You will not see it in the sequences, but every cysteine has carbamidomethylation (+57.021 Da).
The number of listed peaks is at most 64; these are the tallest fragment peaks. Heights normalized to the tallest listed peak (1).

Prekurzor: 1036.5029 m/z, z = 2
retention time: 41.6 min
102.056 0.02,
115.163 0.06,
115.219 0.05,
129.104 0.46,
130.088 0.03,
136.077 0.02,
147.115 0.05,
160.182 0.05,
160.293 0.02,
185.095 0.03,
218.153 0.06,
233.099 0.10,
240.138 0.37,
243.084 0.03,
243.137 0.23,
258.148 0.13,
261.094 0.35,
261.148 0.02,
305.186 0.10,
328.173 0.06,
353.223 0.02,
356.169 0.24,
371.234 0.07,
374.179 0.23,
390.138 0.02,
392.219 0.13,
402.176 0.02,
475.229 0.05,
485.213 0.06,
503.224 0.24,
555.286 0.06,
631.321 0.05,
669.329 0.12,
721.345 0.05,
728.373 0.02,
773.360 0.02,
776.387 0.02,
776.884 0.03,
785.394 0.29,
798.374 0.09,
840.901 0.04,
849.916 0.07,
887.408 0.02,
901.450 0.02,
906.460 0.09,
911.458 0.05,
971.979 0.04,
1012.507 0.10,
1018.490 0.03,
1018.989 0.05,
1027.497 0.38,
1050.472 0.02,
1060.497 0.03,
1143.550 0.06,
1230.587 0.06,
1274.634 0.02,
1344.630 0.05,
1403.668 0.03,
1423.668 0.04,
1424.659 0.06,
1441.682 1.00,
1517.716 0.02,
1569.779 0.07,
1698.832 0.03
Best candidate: EMLEKPNSMTLENYSSAK (confidence 0.99)
PTMs: none; Molecular formula: C87H142N22O32S2; Precursor error: +15.0 ppm; Intensity explained: 93%; Cleavages seen: 17 of 17; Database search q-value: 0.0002; Protein: DNA-directed RNA polymerase subunit omega (rpoZ, A0A291KIU7); Observed mass: 2070.991 Da; Stretches of unproven order: none
Peak assignments:
102.056 0.02 (a1),
115.163 0.06 (?),
115.219 0.05 (?),
129.104 0.46 (y1-H2O),
130.088 0.03 (y1-NH3),
136.077 0.02 (imm(Y)),
147.115 0.05 (y1),
160.182 0.05 (?),
160.293 0.02 (?),
185.095 0.03 (?),
218.153 0.06 (y2),
233.099 0.10 (a2),
240.138 0.37 (internal EK-H2O),
243.084 0.03 (b2-H2O),
243.137 0.23 (internal LE),
258.148 0.13 (internal EK),
261.094 0.35 (b2),
261.148 0.02 (?),
305.186 0.10 (y3),
328.173 0.06 (?),
353.223 0.02 (internal LEK-H2O),
356.169 0.24 (b3-H2O),
371.234 0.07 (internal LEK),
374.179 0.23 (b3),
390.138 0.02 (?),
392.219 0.13 (y4),
402.176 0.02 (?),
475.229 0.05 (a4),
485.213 0.06 (b4-H2O),
503.224 0.24 (b4),
555.286 0.06 (y5),
631.321 0.05 (b5),
669.329 0.12 (y6),
721.345 0.05 (y13++),
728.373 0.02 (b6),
773.360 0.02 (?),
776.387 0.02 (y14-H2O++),
776.884 0.03 (y14-NH3++),
785.394 0.29 (y14++),
798.374 0.09 (y7),
840.901 0.04 (b14++),
849.916 0.07 (y15++),
887.408 0.02 (?),
901.450 0.02 (?),
906.460 0.09 (y16++),
911.458 0.05 (y8),
971.979 0.04 (y17++),
1012.507 0.10 (y9),
1018.490 0.03 (?),
1018.989 0.05 (?),
1027.497 0.38 (precursor-H2O++),
1050.472 0.02 (?),
1060.497 0.03 (b9),
1143.550 0.06 (y10),
1230.587 0.06 (y11),
1274.634 0.02 (b11),
1344.630 0.05 (y12),
1403.668 0.03 (b12),
1423.668 0.04 (y13-H2O),
1424.659 0.06 (y13-NH3),
1441.682 1.00 (y13),
1517.716 0.02 (b13),
1569.779 0.07 (y14),
1698.832 0.03 (y15)

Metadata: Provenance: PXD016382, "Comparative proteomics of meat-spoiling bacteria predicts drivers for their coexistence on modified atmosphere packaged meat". Sample conditions: material: bacterial cells; medium: meat simulation medium; time: exponential growth phase. The protein sample was treated with trypsin for digestion. Instrument: Q Exactive HF-X (fragmentation by HCD).